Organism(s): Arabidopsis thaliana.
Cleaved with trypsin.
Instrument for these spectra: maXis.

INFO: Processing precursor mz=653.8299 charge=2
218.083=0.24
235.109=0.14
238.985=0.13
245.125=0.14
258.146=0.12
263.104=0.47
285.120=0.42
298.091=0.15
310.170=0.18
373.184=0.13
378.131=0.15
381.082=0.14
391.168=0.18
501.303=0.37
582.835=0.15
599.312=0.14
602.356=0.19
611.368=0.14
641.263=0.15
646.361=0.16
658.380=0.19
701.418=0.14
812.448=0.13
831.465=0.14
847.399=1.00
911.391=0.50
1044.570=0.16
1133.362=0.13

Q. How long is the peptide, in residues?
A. Number of residues: 11.

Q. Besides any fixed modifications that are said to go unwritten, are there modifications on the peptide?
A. No modifications to list.

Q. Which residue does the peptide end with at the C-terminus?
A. It is lysine (K).

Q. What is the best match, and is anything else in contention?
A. DFDVEVTPEKK
Match probability: 99%

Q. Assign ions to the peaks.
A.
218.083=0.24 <unknown>
235.109=0.14 <a2>
238.985=0.13 <unknown>
245.125=0.14 <unknown>
258.146=0.12 <unknown>
263.104=0.47 <b2>
285.120=0.42 <unknown>
298.091=0.15 <unknown>
310.170=0.18 <unknown>
373.184=0.13 <unknown>
378.131=0.15 <b3>
381.082=0.14 <unknown>
391.168=0.18 <unknown>
501.303=0.37 <y4>
582.835=0.15 <unknown>
599.312=0.14 <unknown>
602.356=0.19 <y5>
611.368=0.14 <unknown>
641.263=0.15 <unknown>
646.361=0.16 <unknown>
658.380=0.19 <unknown>
701.418=0.14 <y6>
812.448=0.13 <y7-H2O>
831.465=0.14 <unknown>
847.399=1.00 <unknown>
911.391=0.50 <unknown>
1044.570=0.16 <y9>
1133.362=0.13 <unknown>

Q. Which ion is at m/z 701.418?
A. It is y6 at m/z 701.418: the last 6 residues (VTPEKK), charge 1+.

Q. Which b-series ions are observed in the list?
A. b2 and b3.